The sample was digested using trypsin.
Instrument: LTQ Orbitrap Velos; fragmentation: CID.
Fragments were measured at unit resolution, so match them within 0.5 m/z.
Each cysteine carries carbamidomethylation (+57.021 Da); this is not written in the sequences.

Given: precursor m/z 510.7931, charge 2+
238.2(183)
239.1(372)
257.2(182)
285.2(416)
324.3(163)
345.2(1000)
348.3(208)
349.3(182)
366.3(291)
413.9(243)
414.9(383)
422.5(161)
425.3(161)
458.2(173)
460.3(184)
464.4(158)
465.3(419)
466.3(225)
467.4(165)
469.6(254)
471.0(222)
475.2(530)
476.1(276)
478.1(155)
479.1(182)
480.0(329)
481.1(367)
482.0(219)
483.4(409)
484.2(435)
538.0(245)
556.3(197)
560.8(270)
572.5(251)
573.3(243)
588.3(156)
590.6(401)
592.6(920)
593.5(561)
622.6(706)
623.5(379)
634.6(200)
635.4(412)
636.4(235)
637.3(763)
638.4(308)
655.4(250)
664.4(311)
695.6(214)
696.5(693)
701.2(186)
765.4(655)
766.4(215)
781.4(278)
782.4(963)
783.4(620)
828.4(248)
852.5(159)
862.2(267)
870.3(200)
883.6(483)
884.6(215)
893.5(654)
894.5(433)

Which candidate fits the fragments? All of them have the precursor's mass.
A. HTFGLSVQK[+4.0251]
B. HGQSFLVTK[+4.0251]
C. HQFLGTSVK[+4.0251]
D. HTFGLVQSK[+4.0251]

D; HTFGLVQSK[+4.0251].

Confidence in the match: very strong, 99%
Marked peaks:
y7: 782.4
b6-H2O: 637.3
y8: 883.6
y4: 465.3
y6: 635.4
b2: 239.1
b6-H2O iso1: 638.4
y3: 366.3
b6: 655.4
y8 iso1: 884.6
b5: 556.3
y2: 238.2
b8-H2O: 852.5